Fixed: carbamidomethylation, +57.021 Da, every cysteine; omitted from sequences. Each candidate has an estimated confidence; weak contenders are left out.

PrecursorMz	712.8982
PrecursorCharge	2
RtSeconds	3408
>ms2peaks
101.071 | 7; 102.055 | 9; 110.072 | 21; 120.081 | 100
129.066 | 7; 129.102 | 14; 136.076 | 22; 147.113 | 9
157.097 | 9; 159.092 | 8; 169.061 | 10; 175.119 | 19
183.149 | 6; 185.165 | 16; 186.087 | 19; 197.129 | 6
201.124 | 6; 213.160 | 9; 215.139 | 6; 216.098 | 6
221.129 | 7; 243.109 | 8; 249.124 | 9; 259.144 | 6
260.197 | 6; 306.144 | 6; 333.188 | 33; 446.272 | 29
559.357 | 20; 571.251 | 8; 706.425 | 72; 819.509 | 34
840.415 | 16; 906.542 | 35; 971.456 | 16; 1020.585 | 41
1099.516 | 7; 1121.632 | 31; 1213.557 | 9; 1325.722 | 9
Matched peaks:
175.119: y1 +R
333.188: y3 +GT
446.272: y4 +I
559.357: y5 +I
706.425: y6 +F
819.509: y7 +I
906.542: y8 +S
1020.585: y9 +N
1121.632: y10 +T
1325.722: y12 +GF
157.097: b2 +VG
129.102: a2
201.124: SI internal
216.098: TN internal
221.129: FT-CO internal
249.124: FT internal
306.144: GFT internal
120.081: immonium F
Top hit: VGFTNSIFIIGTR (confidence 0.99)
Mods: none | Molecular formula: C66H105N17O18 | Monoisotopic mass: 1423.7823 Da | Error: -0.4 ppm | Bond coverage: 11 of 12 | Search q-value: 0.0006 | Protein match: ABC-type transporter, periplasmic component: PAAT family (H16_A0472, Q0KEE9) | Observed mass: 1423.782 Da | Termini: one end was not made by the enzyme | Order not shown by the fragments: G11-T12

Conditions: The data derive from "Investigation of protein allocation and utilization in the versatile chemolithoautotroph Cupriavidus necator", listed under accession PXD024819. Biological source: Cupriavidus necator H16. The sample: strain: H16 (DSM 428); genome: GCA_000009285.2; material: whole cells; setting: chemostat steady state; medium: minimal medium, ammonium limitation (fructose carbon source); dilution rate: 0.20 per hour. The protease used was trypsin. Fragment spectra were generated by HCD and measured on Q Exactive HF.